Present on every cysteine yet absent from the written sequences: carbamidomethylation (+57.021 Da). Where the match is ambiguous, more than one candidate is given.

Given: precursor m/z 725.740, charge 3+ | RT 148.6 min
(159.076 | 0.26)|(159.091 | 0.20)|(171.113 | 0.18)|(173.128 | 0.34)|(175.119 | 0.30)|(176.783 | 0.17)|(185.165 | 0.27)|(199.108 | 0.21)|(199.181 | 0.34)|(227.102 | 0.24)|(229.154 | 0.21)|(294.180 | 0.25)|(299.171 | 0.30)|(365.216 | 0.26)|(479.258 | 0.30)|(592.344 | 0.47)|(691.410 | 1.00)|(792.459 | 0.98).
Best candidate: IGQTGVADNLTSLLTVLNAFK (prob. 0.90)
Formula: C97H163N25O31
Calculated monoisotopic mass: 2174.1947 Da
Matched intensity: 64%
Bonds covered: 8 of 20
Protein match: R body protein RebB-like protein (SPOA0399, Q5LKI2)
Protein positions: 86-106
Precursor neutral mass: 2174.198 Da
Order not fixed by the main ion series: I1-G2, T4-L14, F20-K21
Ions assigned:
y2	294.18
y3	365.22
y4	479.26
y5	592.34
y6	691.41
y7	792.46
b2	171.11
b3	299.17
int. TG	159.08

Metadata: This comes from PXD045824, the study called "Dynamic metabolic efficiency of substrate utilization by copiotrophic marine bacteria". The study covers Alteromonas macleodii and Ruegeria pomeroyi DSS-3. Enzyme: trypsin. Run on Orbitrap Fusion.